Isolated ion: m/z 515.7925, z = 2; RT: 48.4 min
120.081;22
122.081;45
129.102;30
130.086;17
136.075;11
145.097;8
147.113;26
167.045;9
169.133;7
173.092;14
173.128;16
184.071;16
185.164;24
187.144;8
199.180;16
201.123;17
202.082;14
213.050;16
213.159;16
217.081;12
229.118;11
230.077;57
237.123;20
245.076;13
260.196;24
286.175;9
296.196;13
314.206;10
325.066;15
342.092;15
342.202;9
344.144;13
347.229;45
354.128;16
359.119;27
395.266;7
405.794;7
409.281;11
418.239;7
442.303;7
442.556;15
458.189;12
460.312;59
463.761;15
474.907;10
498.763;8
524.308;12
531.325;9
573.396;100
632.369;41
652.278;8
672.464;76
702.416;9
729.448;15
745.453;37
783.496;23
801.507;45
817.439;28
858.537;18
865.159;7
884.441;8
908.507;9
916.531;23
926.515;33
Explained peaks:
147.113,y1+ +K
260.196,y2+ +I
347.229,y3+ +S
460.312,y4+ +L
573.396,y5+ +L
672.464,y6+ +V
801.507,y7+ +E
916.531,y8+ +D
230.077,b2+ +ND
359.119,b3+ +E
458.189,b4+ +V
129.102,y1-H2O+
130.086,y1-NH3+
442.303,y4-H2O+
783.496,y7-H2O+
213.050,b2-NH3+
342.092,b3-NH3+
202.082,a2+
173.128,int LS-CO
185.164,int VL-CO
201.123,int LS
213.159,int VL
217.081,int DE-CO
229.118,int EV
245.076,int DE
296.196,int LLS-H2O
314.206,int LLS
342.202,int EVL
344.144,int DEV
First choice: NDEVLLSIK [99%]
Monoisotopic mass: 1029.5706 Da
Explained intensity: 59%
Cleavages seen: 8 of 8
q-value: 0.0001
Order taken from the database: none

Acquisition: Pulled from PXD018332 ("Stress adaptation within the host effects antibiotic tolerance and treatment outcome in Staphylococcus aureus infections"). Source species: Staphylococcus aureus. The sample: extract: insoluble protein fraction, trypsin digest. Proteolysis was carried out with trypsin. Spectra from Q Exactive.